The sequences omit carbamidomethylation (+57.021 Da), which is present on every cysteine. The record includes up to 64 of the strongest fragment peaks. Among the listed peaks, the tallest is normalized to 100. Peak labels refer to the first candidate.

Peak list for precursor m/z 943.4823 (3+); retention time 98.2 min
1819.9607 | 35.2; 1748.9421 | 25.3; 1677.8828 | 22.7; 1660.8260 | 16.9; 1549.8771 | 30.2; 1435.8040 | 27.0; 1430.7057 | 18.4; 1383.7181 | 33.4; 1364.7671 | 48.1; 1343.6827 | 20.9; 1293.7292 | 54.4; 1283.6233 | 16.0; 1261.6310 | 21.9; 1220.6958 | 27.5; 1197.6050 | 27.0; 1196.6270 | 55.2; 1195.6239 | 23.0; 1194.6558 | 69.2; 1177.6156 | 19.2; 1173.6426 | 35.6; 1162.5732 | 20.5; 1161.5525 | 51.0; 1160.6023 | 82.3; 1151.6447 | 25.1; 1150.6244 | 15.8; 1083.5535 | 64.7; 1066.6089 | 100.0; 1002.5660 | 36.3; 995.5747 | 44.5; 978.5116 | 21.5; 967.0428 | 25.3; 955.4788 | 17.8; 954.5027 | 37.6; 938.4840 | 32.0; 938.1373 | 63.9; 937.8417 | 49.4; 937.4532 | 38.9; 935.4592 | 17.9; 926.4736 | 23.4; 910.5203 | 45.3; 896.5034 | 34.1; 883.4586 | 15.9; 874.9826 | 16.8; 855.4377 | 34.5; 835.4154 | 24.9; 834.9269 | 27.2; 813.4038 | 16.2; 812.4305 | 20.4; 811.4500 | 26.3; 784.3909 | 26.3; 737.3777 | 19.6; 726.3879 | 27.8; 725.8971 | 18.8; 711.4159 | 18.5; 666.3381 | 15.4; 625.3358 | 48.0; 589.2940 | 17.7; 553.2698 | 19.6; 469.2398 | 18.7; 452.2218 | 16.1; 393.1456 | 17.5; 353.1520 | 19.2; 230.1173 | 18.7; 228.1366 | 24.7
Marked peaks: 811.4500 is y7; 926.4736 is y8 +D; 1160.6023 is y10 +PH; 1261.6310 is y11 +T; 1283.6233 is b11; 1430.7057 is b12 +F; 784.3909 is b13++ +H; 834.9269 is b14++ +T; 937.4532 is parent-H2O+++
Candidate peptides:
1. RVPSIDVLCNEFHTPHDAAFFLSR (medium)

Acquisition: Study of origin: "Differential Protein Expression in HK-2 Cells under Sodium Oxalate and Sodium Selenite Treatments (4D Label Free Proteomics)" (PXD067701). The sample under study is from Homo sapiens. Protein digestion was performed with trypsin. Acquisition: HCD on Q Exactive.